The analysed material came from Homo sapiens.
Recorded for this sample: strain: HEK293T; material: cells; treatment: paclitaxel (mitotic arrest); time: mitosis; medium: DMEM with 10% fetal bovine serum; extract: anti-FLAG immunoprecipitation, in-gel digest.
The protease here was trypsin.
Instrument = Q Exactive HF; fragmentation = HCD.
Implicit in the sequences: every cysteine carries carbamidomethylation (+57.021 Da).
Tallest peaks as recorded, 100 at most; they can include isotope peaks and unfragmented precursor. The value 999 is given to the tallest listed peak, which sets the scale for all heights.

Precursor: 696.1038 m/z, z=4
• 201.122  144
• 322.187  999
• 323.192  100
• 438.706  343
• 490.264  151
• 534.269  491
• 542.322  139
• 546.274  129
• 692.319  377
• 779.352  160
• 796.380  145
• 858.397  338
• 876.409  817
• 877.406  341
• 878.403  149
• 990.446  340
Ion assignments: 490.264 [y4], 692.319 [y6 +SD], 779.352 [y7 +S], 876.409 [y8 +P], 438.706 [y8²⁺], 990.446 [y9 +N], 542.322 [b5], 858.397 [y8-H2O], 201.122 [internal SL], 877.406 [y8 iso1], 878.403 [y8 iso2]
Candidates, best first:
* VSLLEIYNEELFDLLNPSSDVSER (high, 90%)
Elemental formula: C123H193N29O44 | Precursor error: +3.8 ppm | Matched intensity: 64% | Bonds covered: 6 of 23 | Stretches of unproven order: V1-E5, I6-L15, S19-D20, V21-R24